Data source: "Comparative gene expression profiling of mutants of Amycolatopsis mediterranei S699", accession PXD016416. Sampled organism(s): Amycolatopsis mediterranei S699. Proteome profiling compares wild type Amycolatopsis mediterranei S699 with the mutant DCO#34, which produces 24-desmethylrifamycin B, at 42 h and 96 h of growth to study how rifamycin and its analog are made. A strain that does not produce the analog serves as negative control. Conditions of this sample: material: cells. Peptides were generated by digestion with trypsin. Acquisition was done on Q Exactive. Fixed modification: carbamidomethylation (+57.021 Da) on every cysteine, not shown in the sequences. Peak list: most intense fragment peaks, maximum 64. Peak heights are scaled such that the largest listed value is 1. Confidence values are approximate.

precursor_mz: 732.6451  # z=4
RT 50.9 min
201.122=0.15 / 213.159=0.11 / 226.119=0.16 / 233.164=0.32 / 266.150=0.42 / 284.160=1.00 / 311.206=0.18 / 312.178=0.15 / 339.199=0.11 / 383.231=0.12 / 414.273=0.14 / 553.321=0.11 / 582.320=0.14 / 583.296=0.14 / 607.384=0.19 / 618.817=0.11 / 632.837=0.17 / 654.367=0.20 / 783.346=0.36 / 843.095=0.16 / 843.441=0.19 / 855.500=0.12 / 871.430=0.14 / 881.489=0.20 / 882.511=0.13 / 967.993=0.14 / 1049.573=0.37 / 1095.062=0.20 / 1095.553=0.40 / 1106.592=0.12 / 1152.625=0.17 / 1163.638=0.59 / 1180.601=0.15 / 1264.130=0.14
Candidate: LSTVPAGIAAEAHAYLAQGGPANLTQLHR (prob. 90%)
Mods: none | Elemental formula: C129H207N39O39 | Precursor mass error: +3.4 ppm | Explained intensity: 50% | Bonds covered: 10 of 28 | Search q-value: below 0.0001 | From protein: Cobaltochelatase subunit CobN (cobN, A0A9R0P3W8) | Position in protein: 86-114 | Taxon: Amycolatopsis mediterranei | Precursor neutral mass: 2926.551 Da
Assignments:
201.122=0.15 b2 / 213.159=0.11 ? / 226.119=0.16 internal-PAG / 233.164=0.32 ? / 266.150=0.42 ? / 284.160=1.00 b3-18 / 311.206=0.18 ? / 312.178=0.15 y2 / 339.199=0.11 internal-PAGI / 383.231=0.12 b4-18 / 414.273=0.14 ? / 553.321=0.11 y4 / 582.320=0.14 y11^2+ / 583.296=0.14 ? / 607.384=0.19 ? / 618.817=0.11 ? / 632.837=0.17 ? / 654.367=0.20 y5 / 783.346=0.36 ? / 843.095=0.16 y25^3+ / 843.441=0.19 ? / 855.500=0.12 ? / 871.430=0.14 ? / 881.489=0.20 y7 / 882.511=0.13 ? / 967.993=0.14 ? / 1049.573=0.37 y9 / 1095.062=0.20 y21^2+ / 1095.553=0.40 ? / 1106.592=0.12 y10 / 1152.625=0.17 ? / 1163.638=0.59 y11 / 1180.601=0.15 ? / 1264.130=0.14 ?